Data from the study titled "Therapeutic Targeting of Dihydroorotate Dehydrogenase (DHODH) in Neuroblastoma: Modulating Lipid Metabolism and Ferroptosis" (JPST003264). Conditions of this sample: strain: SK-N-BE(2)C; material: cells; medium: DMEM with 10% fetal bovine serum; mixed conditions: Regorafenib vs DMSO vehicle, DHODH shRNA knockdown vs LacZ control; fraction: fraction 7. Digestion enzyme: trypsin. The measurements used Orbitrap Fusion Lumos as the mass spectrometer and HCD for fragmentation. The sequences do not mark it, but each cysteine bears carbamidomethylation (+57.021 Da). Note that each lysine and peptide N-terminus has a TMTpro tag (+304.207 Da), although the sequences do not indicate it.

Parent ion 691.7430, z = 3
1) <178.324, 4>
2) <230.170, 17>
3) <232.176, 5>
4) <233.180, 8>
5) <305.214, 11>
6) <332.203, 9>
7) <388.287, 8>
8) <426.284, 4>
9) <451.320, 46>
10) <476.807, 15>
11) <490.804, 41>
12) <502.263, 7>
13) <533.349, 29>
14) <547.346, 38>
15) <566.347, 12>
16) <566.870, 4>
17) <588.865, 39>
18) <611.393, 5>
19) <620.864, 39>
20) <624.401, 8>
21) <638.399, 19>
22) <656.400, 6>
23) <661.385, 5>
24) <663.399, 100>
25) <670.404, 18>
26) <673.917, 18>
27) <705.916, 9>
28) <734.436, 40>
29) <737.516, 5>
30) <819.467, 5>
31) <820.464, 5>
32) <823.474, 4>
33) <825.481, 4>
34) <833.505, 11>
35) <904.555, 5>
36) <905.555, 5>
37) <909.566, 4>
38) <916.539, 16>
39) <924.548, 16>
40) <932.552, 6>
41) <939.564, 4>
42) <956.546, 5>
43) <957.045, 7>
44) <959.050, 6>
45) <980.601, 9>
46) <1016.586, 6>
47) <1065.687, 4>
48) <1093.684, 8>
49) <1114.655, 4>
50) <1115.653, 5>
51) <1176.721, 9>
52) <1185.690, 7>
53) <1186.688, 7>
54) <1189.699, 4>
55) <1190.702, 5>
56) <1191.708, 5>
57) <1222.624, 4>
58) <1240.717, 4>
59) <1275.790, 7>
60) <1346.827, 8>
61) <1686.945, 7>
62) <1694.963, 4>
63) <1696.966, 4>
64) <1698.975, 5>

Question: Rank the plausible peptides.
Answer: KNEIM(ox)VAPDK
Chance of being right: 0.99
Other candidates: -

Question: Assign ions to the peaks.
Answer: cleaved tag (305.21), y3^2 (332.20), b2^2 (426.28), y1 (451.32), b3^2 (490.80), b4^2 (547.35), y2 (566.35), b5^2 (620.86), y3 (663.40), b6^2 (670.40), b7^2 (705.92), y4 (734.44), b1 (737.52), y5 (833.51), y6-64 (916.54), b3 (980.60), a4 (1065.69), b4 (1093.68), b5-64 (1176.72), b5 (1240.72), b6-64 (1275.79), b7-64 (1346.83)

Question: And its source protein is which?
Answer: Dynein light chain roadblock-type 1 (DYNLRB1, Q9NP97), residues 75 to 84.